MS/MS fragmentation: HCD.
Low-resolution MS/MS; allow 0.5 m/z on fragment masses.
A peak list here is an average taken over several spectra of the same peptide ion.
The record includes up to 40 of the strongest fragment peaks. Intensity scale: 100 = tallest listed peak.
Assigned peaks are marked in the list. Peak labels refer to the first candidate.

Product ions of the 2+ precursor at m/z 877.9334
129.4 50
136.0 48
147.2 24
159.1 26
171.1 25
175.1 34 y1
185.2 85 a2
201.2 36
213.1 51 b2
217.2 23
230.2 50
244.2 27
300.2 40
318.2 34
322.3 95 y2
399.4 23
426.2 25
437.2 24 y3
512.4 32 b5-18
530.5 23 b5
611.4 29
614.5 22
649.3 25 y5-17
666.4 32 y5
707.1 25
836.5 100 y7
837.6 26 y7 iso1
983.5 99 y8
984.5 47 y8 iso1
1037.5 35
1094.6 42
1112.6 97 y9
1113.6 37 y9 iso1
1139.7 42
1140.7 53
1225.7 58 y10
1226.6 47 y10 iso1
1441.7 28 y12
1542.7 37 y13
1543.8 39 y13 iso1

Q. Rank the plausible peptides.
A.
- IVTSEIEFGLNDDFR	99%

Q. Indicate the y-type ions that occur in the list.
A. y1, y2, y3, y5, y7, y8, y9, y10, y12 and y13.

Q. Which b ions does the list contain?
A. b2 and b5.

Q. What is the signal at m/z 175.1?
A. For m/z 175.1, the assignment is y1: the last residue (R), charge 1+.